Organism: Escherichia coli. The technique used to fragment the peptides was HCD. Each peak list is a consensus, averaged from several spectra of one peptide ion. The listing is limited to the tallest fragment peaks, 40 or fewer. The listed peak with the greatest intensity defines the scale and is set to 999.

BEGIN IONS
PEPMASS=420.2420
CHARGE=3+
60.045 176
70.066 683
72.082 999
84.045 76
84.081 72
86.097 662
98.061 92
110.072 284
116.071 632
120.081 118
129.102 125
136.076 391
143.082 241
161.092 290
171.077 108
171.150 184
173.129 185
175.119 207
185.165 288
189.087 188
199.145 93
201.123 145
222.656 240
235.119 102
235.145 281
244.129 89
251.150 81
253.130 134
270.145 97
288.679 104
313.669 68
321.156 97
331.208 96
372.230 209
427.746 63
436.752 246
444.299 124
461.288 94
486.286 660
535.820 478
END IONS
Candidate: STVVEAIDRLR - 0.99
PTMs: none
Theoretical neutral mass: 1257.7041 Da
Protein match: ATP-dependent 6-phosphofructokinase isozyme 1 (pfkA, P0A796)
Protein positions: 145-155
Organism: Escherichia coli
Stretches of unproven order: S1-T2, A6-D8, R9-L10
Fragment annotation: y1 (175.119); y3^2 (222.656); y6^2 (372.230); y7^2 (436.752); y8^2 (486.286); y9^2 (535.820); b2 (189.087); y7-18^2 (427.746); b2-18 (171.077); b3-18 (270.145); a1 (60.045); a2 (161.092); int VV-28 (171.150); int TV-28 (173.129); int VV (199.145); int TV (201.123); imm. V (72.082); imm. E-18 (84.045); imm. L/I (86.097)